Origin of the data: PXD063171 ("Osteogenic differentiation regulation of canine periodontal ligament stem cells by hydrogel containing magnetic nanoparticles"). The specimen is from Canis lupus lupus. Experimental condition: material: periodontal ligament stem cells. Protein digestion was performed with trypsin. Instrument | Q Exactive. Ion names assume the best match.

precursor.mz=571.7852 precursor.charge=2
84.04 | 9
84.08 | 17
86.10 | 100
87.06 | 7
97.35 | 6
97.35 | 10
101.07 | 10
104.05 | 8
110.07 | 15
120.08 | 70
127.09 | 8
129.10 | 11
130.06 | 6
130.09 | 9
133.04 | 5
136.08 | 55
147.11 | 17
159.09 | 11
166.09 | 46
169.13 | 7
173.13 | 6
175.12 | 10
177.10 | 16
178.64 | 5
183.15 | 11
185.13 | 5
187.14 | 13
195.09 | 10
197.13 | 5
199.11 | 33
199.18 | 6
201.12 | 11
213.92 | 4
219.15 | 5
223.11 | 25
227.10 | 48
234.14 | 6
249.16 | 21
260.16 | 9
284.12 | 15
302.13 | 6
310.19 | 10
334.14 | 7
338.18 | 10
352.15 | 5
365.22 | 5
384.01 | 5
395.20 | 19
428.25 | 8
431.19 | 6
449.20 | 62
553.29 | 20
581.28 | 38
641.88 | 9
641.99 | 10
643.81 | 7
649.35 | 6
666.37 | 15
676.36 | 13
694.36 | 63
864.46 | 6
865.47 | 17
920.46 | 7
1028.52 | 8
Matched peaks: 166.09: y1, 223.11: y2, 352.15: y3, 449.20: y4, 195.09: b2, 395.20: b4, 581.28: b5, 694.36: b6, 920.46: b8, 334.14: y3-H2O, 431.19: y4-H2O, 676.36: b6-H2O, 553.29: a5, 666.37: a6, 173.13: SL-CO internal, 199.11: PE-CO internal, 201.12: SL internal, 227.10: PE internal, 284.12: PEG internal, 84.04: immonium E-H2O, 86.10: immonium L/I, 110.07: immonium H, 120.08: immonium F, 159.09: immonium W
Call: HGSLWLPEGF (99%)
Formula: C55H75N13O14
Monoisotopic mass: 1141.5556 Da
Precursor error: +0.2 ppm